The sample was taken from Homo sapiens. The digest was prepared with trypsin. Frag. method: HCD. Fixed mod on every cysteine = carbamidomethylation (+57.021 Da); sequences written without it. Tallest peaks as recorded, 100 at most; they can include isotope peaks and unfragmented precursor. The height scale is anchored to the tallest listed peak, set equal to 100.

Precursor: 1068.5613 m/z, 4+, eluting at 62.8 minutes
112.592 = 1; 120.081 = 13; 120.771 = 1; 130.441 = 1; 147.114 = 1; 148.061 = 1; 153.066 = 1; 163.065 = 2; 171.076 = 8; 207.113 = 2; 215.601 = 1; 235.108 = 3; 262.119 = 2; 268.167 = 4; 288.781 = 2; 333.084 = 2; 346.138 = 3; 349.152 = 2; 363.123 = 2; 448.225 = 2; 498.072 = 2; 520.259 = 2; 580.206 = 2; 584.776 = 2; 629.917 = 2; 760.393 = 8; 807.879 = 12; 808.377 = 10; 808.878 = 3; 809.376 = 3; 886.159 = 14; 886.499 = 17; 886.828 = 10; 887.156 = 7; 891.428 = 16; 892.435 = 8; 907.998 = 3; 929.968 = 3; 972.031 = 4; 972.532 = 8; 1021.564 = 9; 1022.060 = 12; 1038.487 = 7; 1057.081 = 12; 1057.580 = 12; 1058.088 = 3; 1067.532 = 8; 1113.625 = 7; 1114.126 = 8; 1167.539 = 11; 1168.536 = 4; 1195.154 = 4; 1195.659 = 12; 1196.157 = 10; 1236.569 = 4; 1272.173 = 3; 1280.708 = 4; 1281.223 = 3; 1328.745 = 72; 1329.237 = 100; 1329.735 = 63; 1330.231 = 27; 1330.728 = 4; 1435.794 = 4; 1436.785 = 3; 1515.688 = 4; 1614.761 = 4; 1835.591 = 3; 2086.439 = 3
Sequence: [Acetyl]-EYLAEIMFESFNVPGLYIAVQAVLALAASWTSRQVGER (0.60)
Matched peaks: 120.081: immonium F, 207.113: int SF-CO, 235.108: int SF, 262.119: int FN, 268.167: int PGL, 349.152: int SFN, 886.159: y25+++, 886.499: y25+++ iso1, 886.828: y25+++ iso2, 887.156: y25+++ iso3, 907.998: y17++, 972.031: y18++, 972.532: y18++ iso1, 1021.564: y19++, 1022.060: y19++ iso1, 1057.081: y20++, 1057.580: y20++ iso1, 1058.088: y20++ iso2, 1113.625: y21++, 1114.126: y21++ iso1, 1195.154: y22++, 1328.745: y25++, 1329.237: y25++ iso1, 1329.735: y25++ iso2, 1330.231: y25++ iso3